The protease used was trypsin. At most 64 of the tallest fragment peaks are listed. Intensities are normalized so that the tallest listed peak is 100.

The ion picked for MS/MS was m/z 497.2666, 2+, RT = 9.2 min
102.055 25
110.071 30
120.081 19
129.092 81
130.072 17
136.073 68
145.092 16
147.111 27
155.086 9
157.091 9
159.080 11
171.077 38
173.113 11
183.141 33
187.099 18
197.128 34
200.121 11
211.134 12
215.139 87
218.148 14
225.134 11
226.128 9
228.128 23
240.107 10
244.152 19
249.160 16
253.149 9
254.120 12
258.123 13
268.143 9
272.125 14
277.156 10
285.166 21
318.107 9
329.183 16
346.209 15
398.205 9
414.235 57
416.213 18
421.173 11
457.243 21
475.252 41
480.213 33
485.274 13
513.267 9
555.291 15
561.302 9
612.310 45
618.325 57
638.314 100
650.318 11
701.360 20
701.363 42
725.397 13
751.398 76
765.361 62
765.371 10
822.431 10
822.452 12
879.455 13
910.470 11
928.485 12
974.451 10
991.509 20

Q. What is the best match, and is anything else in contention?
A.
  EILYEQAK - 0.99

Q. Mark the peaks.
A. 102.055 a1; 136.073 Y immonium; 147.111 y1; 215.139 a2; 218.148 y2; 329.183 y3-NH3; 346.209 y3; 421.173 internal-YEQ; 457.243 y4-H2O; 475.252 y4; 638.314 y5; 751.398 y6

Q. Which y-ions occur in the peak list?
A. y1, y2, y3, y4, y5 and y6.

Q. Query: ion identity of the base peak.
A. Ion: y5. m/z: 638.314. Corresponds to the last 5 residues (YEQAK), charge 1+.

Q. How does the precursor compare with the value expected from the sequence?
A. Error +0.8 ppm vs. calculated m/z 497.2662.

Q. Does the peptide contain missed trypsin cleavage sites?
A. None present.